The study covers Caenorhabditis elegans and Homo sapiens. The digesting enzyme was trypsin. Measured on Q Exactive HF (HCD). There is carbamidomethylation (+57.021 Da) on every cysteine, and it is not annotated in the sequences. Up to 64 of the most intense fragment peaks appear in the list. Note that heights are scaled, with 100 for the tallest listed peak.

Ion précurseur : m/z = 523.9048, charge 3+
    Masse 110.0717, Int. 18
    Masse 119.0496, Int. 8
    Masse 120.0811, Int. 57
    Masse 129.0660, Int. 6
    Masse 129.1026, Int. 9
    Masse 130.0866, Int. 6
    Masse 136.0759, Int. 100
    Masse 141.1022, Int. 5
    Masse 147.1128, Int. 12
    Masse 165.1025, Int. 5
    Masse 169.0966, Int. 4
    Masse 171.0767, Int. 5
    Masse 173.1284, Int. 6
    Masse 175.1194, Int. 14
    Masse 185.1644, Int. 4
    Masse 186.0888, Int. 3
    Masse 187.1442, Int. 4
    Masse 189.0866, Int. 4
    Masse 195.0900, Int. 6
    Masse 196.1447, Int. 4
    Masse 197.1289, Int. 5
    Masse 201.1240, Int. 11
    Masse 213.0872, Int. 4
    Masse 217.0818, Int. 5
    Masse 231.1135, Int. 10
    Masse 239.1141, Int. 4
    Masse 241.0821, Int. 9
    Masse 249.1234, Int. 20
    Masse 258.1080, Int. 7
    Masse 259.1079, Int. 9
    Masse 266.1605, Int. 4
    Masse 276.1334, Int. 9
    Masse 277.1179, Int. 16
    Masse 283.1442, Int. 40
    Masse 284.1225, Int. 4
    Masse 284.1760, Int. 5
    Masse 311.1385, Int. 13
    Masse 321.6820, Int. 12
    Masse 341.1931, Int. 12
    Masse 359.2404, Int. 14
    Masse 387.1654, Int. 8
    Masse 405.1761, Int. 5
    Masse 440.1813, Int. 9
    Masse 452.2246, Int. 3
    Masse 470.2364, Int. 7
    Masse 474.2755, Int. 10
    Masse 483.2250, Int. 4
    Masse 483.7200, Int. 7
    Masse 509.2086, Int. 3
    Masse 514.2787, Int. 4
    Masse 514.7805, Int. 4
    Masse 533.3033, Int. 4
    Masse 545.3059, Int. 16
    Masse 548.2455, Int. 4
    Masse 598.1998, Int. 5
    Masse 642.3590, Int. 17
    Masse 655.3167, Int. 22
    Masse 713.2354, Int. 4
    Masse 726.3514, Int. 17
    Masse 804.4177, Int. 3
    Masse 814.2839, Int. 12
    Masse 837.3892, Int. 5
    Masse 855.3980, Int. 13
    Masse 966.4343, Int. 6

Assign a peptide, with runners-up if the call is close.
YFEFQEAGQEGHK, probability 99%

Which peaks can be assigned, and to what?
136.0759 = imm Y, 120.0811 = imm F, 283.1442 = a2, 655.3167 = y6, 249.1234 = internal FE-CO, 110.0717 = imm H, 726.3514 = y7, 277.1179 = internal FE, 311.1385 = b2, 855.3980 = y8, 147.1128 = y1, 341.1931 = y3, 129.1026 = y1-H2O, 259.1079 = internal FE-H2O, 440.1813 = b3, 276.1334 = internal FQ, 387.1654 = internal EFQ-H2O, 470.2364 = y4, 258.1080 = internal QE, 483.7200 = y9-NH3^2, 129.0660 = internal AG, 130.0866 = y1-NH3, 966.4343 = y9-NH3, 405.1761 = internal EFQ, 837.3892 = y8-H2O, 483.2250 = y9-H2O^2, 266.1605 = y2-H2O, 186.0888 = internal GQ, 452.2246 = y4-H2O

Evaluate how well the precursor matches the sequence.
The deviation from the calculated m/z of 523.9038 is +1.9 ppm.

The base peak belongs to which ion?
The peak at m/z 136.0759 is assigned to imm Y, which represents the immonium ion of tyrosine.

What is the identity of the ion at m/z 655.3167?
The ion observed at m/z 655.3167 is y6. It represents the last 6 residues (GQEGHK), charge 1+.